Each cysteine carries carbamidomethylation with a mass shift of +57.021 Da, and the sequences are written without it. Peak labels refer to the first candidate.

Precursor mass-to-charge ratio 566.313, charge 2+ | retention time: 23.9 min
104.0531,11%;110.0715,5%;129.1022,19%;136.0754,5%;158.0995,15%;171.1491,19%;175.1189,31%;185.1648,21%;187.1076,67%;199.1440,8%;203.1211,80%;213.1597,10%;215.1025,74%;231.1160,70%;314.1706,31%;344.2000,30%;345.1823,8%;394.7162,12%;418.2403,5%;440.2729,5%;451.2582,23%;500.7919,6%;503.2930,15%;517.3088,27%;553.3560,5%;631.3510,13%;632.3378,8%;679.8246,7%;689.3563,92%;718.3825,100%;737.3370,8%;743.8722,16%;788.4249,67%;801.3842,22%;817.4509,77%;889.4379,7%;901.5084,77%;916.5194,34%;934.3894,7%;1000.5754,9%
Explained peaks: 175.1189 is y1 +R; 418.2403 is y3 +KD; 517.3088 is y4 +V; 632.3378 is y5 +D; 689.3563 is y6 +G; 345.1823 is y6^2+; 788.4249 is y7 +V; 394.7162 is y7^2+; 901.5084 is y8 +L; 451.2582 is y8^2+; 1000.5754 is y9 +V; 500.7919 is y9^2+; 231.1160 is b2 +MV; 344.2000 is b3 +L; 203.1211 is a2; 185.1648 is int. VL-CO; 187.1076 is int. DV-CO; 213.1597 is int. VL; 215.1025 is int. DV; 104.0531 is Imm-M
First choice: MVLVGDVKDR (prob. 0.99)
PTMs: none; Chemical formula: C48H86N14O15S; Theoretical neutral mass: 1130.6118 Da; Cleavages seen: 8 of 9; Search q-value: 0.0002

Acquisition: The sample originates from Homo sapiens. Recorded for this sample: material: right atrium biopsy; clinical group: mitral valve regurgitation; fraction: 9. Enzyme: trypsin. The instrument was Q Exactive, and the fragmentation method was HCD.